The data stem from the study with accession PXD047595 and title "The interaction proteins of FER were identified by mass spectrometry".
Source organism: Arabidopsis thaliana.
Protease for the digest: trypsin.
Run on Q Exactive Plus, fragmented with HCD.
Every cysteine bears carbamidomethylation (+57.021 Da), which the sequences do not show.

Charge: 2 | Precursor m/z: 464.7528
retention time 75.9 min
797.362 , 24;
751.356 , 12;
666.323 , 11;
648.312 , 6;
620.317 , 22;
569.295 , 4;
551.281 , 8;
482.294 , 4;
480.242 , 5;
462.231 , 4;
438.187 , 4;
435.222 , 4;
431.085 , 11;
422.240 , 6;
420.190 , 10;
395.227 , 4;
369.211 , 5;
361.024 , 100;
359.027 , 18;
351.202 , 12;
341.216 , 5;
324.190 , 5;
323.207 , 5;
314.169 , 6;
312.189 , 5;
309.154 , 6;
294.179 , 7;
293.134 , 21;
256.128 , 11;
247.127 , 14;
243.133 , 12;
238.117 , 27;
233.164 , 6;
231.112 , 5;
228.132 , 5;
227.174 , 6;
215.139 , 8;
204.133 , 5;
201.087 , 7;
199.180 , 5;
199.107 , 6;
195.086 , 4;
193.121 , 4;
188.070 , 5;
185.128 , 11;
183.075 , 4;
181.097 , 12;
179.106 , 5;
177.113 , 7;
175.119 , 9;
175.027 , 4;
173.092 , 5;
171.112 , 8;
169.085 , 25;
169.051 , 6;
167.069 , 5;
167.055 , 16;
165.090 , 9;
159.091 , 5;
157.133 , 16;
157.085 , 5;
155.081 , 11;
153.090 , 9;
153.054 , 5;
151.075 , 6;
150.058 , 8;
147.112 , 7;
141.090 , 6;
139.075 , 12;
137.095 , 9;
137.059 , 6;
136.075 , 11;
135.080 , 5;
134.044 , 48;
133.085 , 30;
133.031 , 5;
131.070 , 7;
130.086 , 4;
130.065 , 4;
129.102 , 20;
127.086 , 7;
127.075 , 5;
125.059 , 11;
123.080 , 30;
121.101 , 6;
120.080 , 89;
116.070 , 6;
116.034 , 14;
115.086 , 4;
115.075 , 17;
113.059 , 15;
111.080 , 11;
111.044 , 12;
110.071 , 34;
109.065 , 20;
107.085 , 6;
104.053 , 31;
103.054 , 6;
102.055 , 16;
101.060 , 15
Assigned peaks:
134.044	y_1
247.127	y_2
155.081	b_2
256.128	b_3
369.211	b_4
482.294	b_5
116.034	y_1-18
238.117	b_3-18
351.202	b_4-18
127.086	a_2
228.132	a_3
341.216	a_4
102.055	immonium E
Leading candidate: GPTLLEALD
Reliability: likely
Neutral mass: 927.491 Da